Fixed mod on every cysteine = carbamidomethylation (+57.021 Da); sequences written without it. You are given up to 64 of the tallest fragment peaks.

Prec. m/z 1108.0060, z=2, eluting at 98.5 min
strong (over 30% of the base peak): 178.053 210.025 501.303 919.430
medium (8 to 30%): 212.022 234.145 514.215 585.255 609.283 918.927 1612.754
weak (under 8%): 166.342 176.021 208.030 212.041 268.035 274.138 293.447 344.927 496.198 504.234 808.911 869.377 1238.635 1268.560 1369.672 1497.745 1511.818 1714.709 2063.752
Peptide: SEDSLADQMEPTCHLPAVSK
Conf.: very likely
Mods: only the fixed ones; Formula: C91H147N25O35S2; Calculated monoisotopic mass: 2213.9933 Da; Intensity explained: 30%; Bonds covered: 6 of 19; Protein match: Signal-induced proliferation-associated 1-like protein 1 (Sipa1l1, Q8C0T5); Location: 1207-1226; Neutral mass: 2213.997 Da; Order not fixed by the main ion series: S1-A6, E10-L15, P16-V18, S19-K20
What each peak is:
234.145,y2
496.198,PTCH internal
501.303,y5
514.215,b5-H2O
585.255,b6-H2O
609.283,PTCHL internal
1238.635,y11
1369.672,y12
1497.745,y13
1612.754,y14
1714.709,b15

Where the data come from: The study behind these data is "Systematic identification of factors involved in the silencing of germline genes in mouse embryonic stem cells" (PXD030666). The sample is from Mus musculus. Experimental condition: material: embryonic stem cells; genotype: Usp7 knockout; treatment: anti-USP7 immunoprecipitation; extract: USP7 immunoprecipitate. Proteins were proteolysed with trypsin. Instrument: Q Exactive Plus.